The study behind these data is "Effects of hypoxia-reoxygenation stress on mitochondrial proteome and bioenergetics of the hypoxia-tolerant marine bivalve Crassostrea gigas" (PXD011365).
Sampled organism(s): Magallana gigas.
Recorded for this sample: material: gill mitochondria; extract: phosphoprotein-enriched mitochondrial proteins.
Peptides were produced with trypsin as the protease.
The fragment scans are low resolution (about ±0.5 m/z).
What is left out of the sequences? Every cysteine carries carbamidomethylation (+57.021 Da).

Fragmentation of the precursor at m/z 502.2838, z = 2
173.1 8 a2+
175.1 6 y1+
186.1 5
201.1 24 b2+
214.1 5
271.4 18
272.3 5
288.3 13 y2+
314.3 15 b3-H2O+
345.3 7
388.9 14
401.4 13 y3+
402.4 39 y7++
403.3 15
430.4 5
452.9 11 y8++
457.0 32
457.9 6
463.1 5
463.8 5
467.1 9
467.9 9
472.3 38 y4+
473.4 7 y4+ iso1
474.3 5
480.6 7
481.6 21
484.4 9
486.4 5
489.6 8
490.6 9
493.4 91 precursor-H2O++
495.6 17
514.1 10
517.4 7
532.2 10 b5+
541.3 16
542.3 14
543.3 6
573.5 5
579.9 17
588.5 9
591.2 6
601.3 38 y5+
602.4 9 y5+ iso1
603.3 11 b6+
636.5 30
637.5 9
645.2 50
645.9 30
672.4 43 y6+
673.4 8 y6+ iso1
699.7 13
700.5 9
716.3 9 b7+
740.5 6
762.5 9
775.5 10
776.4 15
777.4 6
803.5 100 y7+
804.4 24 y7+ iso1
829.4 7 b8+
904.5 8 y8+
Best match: VTMAEAILR (secure, 99%)
Mods: none; Monoisotopic mass: 1002.5532 Da; Precursor error: -0.2 ppm; Explained intensity: 52%; Stretches of unproven order: none